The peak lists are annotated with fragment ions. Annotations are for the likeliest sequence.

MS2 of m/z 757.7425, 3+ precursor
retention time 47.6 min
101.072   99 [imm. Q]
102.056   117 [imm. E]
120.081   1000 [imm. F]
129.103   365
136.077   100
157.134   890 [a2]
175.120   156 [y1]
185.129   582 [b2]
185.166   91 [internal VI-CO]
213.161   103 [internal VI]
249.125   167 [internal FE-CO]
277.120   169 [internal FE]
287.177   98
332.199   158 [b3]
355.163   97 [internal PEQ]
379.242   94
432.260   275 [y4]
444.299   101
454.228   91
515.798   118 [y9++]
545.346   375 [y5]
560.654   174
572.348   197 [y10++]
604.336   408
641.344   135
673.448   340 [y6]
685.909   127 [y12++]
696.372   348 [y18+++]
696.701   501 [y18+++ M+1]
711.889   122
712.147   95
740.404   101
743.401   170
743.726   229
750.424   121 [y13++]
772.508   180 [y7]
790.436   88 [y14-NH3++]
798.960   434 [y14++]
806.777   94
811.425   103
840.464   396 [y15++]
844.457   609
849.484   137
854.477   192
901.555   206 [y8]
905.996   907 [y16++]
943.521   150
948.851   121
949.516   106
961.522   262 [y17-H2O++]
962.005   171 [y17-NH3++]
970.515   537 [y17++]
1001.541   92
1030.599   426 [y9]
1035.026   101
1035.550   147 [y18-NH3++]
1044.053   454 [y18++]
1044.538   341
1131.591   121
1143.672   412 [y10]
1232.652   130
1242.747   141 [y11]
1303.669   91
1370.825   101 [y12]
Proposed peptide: ALFEMT[Dehydrated]PEQVIEEVKISGLR - 0.85
Mods: dehydration on T6
Explained intensity: 70%
Bonds covered: 16 of 19
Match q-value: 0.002
Protein: NADH-quinone oxidoreductase subunit F (SAMN02745219_03254, A0A1M6LVU7)
Observed mass: 2270.206 Da
Order taken from the database: A1-L2, S17-L19

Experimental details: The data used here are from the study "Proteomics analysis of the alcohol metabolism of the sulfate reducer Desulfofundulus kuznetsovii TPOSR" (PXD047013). Origin (species): Desulfofundulus sp. TPOSR. The sample: strain: TPOSR (DSM 110707); genome: GCF_011393055.1; material: cells; treatment: lactate (20 mM) as electron donor; time: mid-exponential phase. Proteolysis was carried out with trypsin. MS2 spectra: HCD, acquired on Orbitrap Exploris 480.